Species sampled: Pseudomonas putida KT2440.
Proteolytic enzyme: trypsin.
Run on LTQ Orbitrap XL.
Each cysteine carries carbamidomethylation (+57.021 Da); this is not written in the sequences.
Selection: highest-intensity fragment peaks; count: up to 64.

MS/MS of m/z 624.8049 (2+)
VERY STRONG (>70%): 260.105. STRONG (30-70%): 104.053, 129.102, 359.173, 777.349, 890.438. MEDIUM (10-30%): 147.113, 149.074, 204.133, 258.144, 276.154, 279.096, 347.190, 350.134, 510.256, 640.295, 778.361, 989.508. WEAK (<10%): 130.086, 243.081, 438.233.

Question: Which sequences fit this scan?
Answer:
* MQVIHSDYAGK (prob. 99%)

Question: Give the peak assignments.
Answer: 104.053 = imm(M), 129.102 = y1-H2O, 130.086 = y1-NH3, 147.113 = y1, 204.133 = y2, 243.081 = b2-NH3, 258.144 = y3-NH3, 260.105 = b2, 279.096 = internal DY, 350.134 = internal DYA, 359.173 = b3, 438.233 = y4, 640.295 = y6, 777.349 = y7, 890.438 = y8, 989.508 = y9

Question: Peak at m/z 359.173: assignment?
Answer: It is b3 at m/z 359.173: the first 3 residues (MQV), charge 1+.

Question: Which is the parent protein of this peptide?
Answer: Sodium-cystine symporter (tcyP, Q88CP9), residues 147 to 157.

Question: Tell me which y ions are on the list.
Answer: y1, y2, y4, y6, y7, y8 and y9.

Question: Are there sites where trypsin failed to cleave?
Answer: No.